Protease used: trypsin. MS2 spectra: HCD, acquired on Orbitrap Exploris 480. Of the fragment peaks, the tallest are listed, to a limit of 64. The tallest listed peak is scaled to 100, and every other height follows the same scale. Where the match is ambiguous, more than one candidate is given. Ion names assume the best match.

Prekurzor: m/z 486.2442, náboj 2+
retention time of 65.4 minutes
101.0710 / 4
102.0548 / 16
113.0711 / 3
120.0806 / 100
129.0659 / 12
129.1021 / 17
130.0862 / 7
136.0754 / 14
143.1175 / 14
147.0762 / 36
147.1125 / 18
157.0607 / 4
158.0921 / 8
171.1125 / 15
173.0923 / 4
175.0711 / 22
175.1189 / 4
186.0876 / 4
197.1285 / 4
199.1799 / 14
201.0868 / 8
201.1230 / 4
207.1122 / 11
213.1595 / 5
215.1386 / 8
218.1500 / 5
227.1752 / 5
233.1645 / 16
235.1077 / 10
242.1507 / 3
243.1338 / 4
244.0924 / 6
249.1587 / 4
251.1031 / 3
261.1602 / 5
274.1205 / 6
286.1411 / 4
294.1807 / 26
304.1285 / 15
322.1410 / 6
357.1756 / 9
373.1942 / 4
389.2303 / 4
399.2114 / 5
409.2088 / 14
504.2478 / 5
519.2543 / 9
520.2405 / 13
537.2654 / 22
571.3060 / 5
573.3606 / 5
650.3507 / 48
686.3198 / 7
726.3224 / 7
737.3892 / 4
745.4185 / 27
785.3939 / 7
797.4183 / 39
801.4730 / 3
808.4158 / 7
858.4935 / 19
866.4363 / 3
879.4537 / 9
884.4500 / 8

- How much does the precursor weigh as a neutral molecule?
  Taking the proton mass 1.00728 off the m/z and then multiplying by 2 gives 970.474 Da.

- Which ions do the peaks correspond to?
  147.11: y1+; 294.18: y2+; 409.21: y3+; 537.27: y4+; 650.35: y5+; 797.42: y6+; 399.21: y6++; 884.45: y7+; 175.07: b2+; 322.14: b3+; 129.10: y1-H2O+; 130.09: y1-NH3+; 519.25: y4-H2O+; 520.24: y4-NH3+; 866.44: y7-H2O+; 157.06: b2-H2O+; 304.13: b3-H2O+; 147.08: a2+; 207.11: internal SF-CO; 233.16: internal FL-CO; 235.11: internal SF; 242.15: internal LQ; 244.09: internal QD; 261.16: internal FL; 357.18: internal LQD; 504.25: internal FLQD; 101.07: Imm-Q; 120.08: Imm-F

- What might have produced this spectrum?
  1. SSFLQDFK | 99%
Likely co-fragmented peptide: LGDIAIIEK, charge 2, m/z 486.29; its peaks: 171.11: b2+; 286.14: b3+; 573.36: y5+; 801.47: y7+; 858.49: y8+